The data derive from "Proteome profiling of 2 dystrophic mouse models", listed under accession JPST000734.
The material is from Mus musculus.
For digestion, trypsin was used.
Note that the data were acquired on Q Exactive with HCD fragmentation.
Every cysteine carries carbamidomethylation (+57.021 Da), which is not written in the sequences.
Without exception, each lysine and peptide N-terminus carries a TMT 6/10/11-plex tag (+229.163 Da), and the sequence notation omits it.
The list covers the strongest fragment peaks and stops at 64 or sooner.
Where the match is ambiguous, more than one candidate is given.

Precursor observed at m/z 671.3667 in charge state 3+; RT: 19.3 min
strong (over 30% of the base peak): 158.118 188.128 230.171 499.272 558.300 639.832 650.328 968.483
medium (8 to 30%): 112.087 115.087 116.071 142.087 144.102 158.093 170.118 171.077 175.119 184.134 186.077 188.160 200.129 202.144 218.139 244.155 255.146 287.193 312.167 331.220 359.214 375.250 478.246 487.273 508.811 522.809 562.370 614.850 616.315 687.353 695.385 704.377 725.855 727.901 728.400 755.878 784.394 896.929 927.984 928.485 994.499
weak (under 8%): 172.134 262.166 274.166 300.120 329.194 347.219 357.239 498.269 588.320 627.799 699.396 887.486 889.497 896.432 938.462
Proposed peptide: EQEAKPSPEPAAGSR (prob. 99%)
Chemical formula: C80[13C]8H144N22[15N]2O29; Monoisotopic mass: 2011.0740 Da; Cleavages seen: 8 of 14; Source protein: Zinc finger protein 703 (Znf703, P0CL69); Residues: 251-265; Organism: Mus musculus
Peak labels: 112.087 Imm-R-NH3, 158.093 y1-NH3, 175.119 y1, 230.171 tag ion, 331.220 a1, 359.214 b1, 487.273 b2, 522.809 b5²⁺, 558.300 y6, 588.320 a3, 614.850 b7²⁺, 616.315 b3, 687.353 b4, 727.901 b9²⁺, 728.400 b9²⁺ iso1, 784.394 y8, 968.483 y10